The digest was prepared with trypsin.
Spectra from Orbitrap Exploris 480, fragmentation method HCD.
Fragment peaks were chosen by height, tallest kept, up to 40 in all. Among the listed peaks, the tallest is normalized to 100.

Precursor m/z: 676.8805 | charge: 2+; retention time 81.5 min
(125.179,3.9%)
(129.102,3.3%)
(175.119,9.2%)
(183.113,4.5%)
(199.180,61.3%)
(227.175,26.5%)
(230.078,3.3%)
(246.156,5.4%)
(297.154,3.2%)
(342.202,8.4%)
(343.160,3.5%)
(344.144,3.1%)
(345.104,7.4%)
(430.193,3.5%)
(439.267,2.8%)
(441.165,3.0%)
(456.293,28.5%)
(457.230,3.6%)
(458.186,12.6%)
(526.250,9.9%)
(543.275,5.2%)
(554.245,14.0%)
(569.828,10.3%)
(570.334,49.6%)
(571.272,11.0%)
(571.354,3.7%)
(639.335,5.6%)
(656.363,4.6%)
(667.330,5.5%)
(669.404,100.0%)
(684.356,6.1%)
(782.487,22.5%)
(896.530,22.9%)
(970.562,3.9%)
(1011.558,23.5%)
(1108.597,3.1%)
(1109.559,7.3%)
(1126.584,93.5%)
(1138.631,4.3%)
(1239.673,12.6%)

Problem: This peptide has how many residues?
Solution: 12 residues long.

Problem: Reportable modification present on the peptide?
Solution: The answer is no.

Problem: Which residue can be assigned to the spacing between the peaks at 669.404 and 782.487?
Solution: Spacing 113.083 -> leucine or isoleucine (L/I), residue mass 113.084.

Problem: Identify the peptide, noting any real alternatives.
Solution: ILDDNIVNPLAR
Conf.: 0.99
Not ruled out: none close

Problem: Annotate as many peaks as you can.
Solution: 669.40 = y6, 1126.58 = y10, 199.18 = a2, 570.33 = y5, 456.29 = y4, 227.18 = b2, 1011.56 = y9, 896.53 = y8, 782.49 = y7, 554.25 = b5-17, 458.19 = int LDDN, 1239.67 = y11, 571.27 = b5, 175.12 = y1, 342.20 = b3, 345.10 = int DDN, 1109.56 = y10-17, 684.36 = b6, 667.33 = b6-17, 246.16 = y2, 543.28 = a5, 656.36 = a6, 457.23 = b4, 343.16 = int DNI, 230.08 = int DN, 344.14 = int LDD, 439.27 = y4-17

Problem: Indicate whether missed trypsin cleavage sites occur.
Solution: It has none.

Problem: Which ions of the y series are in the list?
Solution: y1, y2, y4, y5, y6, y7, y8, y9, y10 and y11.

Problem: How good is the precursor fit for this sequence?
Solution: The calculated value is m/z 676.8803, and the resulting error is +0.4 ppm.

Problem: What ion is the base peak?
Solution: It is y6 at m/z 669.404: the last 6 residues (VNPLAR), charge 1+.